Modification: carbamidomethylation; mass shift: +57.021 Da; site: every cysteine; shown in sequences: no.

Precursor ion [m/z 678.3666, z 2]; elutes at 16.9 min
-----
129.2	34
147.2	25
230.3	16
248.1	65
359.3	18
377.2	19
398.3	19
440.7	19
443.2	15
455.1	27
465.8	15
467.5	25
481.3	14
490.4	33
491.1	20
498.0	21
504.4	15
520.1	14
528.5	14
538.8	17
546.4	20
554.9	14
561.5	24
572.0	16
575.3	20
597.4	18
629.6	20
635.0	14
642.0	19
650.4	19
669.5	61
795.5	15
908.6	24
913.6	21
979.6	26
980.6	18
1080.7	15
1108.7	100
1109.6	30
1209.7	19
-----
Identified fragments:
147.2: y1 +K
248.1: y2 +T
377.2: y3 +E
561.5: y5 +LA
913.6: y9
443.2: b4
795.5: b8
398.3: b8++
908.6: b9 +L
979.6: b10 +A
490.4: b10++
1108.7: b11 +E
554.9: b11++
1209.7: b12 +T
129.2: y1-H2O
230.3: y2-H2O
359.3: y3-H2O
1080.7: a11
669.5: precursor-H2O++
980.6: b10 13C
1109.6: b11 13C
Likeliest peptide: TNARPSPALAETK
Estimated probability: 99%
Chemical formula: C57H98N18O20
From protein: 8-amino-7-oxononanoate synthase (rkpG, A0A1S1P5A9)
Location: 25-37
Protein's organism: Methylorubrum extorquens
Stretches of unproven order: T1-R4, P5-A8

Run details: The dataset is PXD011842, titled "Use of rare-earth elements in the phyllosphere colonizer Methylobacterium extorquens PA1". The material is from Methylorubrum extorquens PA1. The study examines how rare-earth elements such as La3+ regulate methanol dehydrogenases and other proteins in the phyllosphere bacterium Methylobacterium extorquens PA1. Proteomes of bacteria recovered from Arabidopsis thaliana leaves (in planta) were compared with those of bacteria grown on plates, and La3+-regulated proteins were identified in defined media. Sample conditions: strain: PA1; material: bacterial cells. Enzyme used for proteolysis: trypsin. These are HCD spectra acquired on Orbitrap Fusion. Expect fragment mass errors of up to 0.5 m/z.